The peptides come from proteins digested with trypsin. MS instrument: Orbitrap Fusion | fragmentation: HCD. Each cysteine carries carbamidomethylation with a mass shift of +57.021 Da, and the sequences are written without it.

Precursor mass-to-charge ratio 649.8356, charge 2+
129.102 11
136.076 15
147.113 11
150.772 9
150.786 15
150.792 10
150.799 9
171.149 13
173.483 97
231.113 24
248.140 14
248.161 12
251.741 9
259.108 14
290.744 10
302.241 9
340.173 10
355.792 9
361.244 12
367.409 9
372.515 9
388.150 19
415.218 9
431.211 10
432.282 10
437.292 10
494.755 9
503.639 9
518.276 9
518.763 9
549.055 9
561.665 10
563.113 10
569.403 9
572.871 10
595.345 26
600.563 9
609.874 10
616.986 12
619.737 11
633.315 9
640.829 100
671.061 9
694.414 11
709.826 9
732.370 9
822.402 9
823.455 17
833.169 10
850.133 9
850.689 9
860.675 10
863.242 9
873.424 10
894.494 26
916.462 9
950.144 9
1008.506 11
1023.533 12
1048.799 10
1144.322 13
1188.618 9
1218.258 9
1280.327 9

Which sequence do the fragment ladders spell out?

The neutral mass of the precursor (m/z 649.8356, 2+) is 1297.657 Da.

y ladder, starting at 19.018 for water plus a proton, read from the C-terminus:
y1 147.113: +128.095 = K
y2 248.161: +101.048 = T
y3 361.244: +113.083 = L/I
y4 432.282: +71.038 = A
y5 595.345: +163.063 = Y
y6 694.414: +99.069 = V
y7 823.455: +129.041 = E
y8 894.494: +71.039 = A
y9 1023.533: +129.039 = E
Beyond the last y ion, up to the whole peptide (MH+): 275.13 = tentatively F + Q, or K + M(+15.99), order unknown

These steps get as far as [gap 275.13]EAEVYALTK, leaving the gaps open. Each L may be isoleucine.

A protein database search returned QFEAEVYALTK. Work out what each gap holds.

275.13 = QF (calculated 275.127)
Calculated mass 1297.655 Da; observed 1297.657 Da.

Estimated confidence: 99%
Matched peaks: 640.83 -> parent-18^2 | 894.49 -> y(8) | 595.35 -> y(5) | 388.15 -> b(3)-17 | 823.46 -> y(7) | 136.08 -> immonium Y | 259.11 -> b(2)-17 | 248.14 -> a(2) | 361.24 -> y(3) | 248.16 -> y(2) | 1023.53 -> y(9) | 694.41 -> y(6) | 129.10 -> y(1)-18 | 147.11 -> y(1) | 432.28 -> y(4)